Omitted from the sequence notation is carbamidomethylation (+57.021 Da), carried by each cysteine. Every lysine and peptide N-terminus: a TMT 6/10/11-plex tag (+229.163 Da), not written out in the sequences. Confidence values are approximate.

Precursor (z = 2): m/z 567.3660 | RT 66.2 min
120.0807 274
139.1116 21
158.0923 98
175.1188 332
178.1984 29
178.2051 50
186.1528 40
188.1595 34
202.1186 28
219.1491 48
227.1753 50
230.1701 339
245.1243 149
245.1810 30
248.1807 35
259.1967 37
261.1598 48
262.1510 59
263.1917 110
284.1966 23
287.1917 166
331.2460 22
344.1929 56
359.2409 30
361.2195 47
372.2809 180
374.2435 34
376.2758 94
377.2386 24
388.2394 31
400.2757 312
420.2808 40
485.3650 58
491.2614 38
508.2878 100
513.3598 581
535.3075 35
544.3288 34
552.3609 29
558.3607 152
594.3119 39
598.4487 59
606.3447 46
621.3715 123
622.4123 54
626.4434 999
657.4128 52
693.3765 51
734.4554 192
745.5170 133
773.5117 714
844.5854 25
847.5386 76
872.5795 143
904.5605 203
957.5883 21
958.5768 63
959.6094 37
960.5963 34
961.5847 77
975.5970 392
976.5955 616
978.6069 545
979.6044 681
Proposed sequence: GIILFVSR - 50% / GLLLFVSR - 50%
These differ only by I and L, which have the same mass.
Measured neutral mass: 1132.717 Da
Peak assignments under the best match:
- Imm-F, 120.0807
- y1-NH3, 158.0923
- y1, 175.1188
- internal II, 227.1753
- whole tag, 230.1701
- y2-NH3, 245.1243
- a1, 259.1967
- internal LF, 261.1598
- y2, 262.1510
- b1, 287.1917
- y3-NH3, 344.1929
- y3, 361.2195
- a2, 372.2809
- internal ILF, 374.2435
- b2, 400.2757
- a3, 485.3650
- y4-NH3, 491.2614
- y4, 508.2878
- b3, 513.3598
- p-H2O^2, 558.3607
- a4, 598.4487
- y5, 621.3715
- b4, 626.4434
- y6, 734.4554
- a5, 745.5170
- b5, 773.5117
- a6, 844.5854
- y7, 847.5386
- b6, 872.5795
- b7, 959.6094

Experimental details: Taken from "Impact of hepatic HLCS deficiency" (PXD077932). Biological source: Mus musculus. Experimental condition: run type: fraction series; material: liver; genotype: Hlcs floxed; time: 24 h fasted; tmt mix: eGFP-injected control and iCre-injected Hlcs liver knockout; fraction: 24. The proteins had been digested by trypsin. Setup: Orbitrap Fusion Lumos, HCD.